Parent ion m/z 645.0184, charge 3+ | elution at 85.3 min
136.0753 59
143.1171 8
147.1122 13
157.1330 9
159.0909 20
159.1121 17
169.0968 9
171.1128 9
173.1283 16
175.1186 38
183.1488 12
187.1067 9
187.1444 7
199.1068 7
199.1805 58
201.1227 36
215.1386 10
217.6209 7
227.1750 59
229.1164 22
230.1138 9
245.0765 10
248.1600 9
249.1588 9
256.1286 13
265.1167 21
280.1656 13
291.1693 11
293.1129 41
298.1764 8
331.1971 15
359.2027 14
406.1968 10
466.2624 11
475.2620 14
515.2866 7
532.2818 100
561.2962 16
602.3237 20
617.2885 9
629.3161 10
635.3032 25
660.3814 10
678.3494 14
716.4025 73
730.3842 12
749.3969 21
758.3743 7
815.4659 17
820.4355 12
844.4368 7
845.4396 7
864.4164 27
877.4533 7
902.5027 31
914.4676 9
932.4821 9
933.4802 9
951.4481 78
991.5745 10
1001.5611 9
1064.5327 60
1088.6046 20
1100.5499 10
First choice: YELTQPLSVSVALGQTAR
Probability correct: 0.99
Formula: C85H141N23O28; Error: +0.9 ppm; Intensity explained: 39%; Cleavages seen: 10 of 17; Protein: Immunoglobulin lambda variable 3-9 (IGLV3-9, A0A075B6K5); Location: 21-38; Species: Homo sapiens; Precursor neutral mass: 1932.033 Da; Stretches of unproven order: Y1-E2, T4-Q5, P6-L7, S8-V9, A12-L13, Q15-A17
Annotation:
136.0753 59 imm(Y)
143.1171 8 ?
147.1122 13 ?
157.1330 9 ?
159.0909 20 ?
159.1121 17 ?
169.0968 9 ?
171.1128 9 ?
173.1283 16 ?
175.1186 38 y1
183.1488 12 ?
187.1067 9 ?
187.1444 7 ?
199.1068 7 ?
199.1805 58 ?
201.1227 36 ?
215.1386 10 ?
217.6209 7 ?
227.1750 59 ?
229.1164 22 ?
230.1138 9 ?
245.0765 10 ?
248.1600 9 ?
249.1588 9 ?
256.1286 13 ?
265.1167 21 a2
280.1656 13 int PLS-H2O
291.1693 11 ?
293.1129 41 b2
298.1764 8 int PLS
331.1971 15 ?
359.2027 14 ?
406.1968 10 b3
466.2624 11 ?
475.2620 14 y4
515.2866 7 ?
532.2818 100 y5
561.2962 16 ?
602.3237 20 ?
617.2885 9 b5-H2O
629.3161 10 ?
635.3032 25 b5
660.3814 10 ?
678.3494 14 ?
716.4025 73 y7
730.3842 12 ?
749.3969 21 ?
758.3743 7 ?
815.4659 17 y8
820.4355 12 ?
844.4368 7 ?
845.4396 7 b7
864.4164 27 ?
877.4533 7 ?
902.5027 31 y9
914.4676 9 b8-H2O
932.4821 9 ?
933.4802 9 ?
951.4481 78 ?
991.5745 10 ?
1001.5611 9 ?
1064.5327 60 ?
1088.6046 20 y11
1100.5499 10 ?

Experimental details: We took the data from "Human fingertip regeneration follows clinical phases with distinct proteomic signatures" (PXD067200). The sample material stems from Homo sapiens. Proteins were subjected to digestion with trypsin. The mass spectrometer used for acquisition was Q Exactive HF.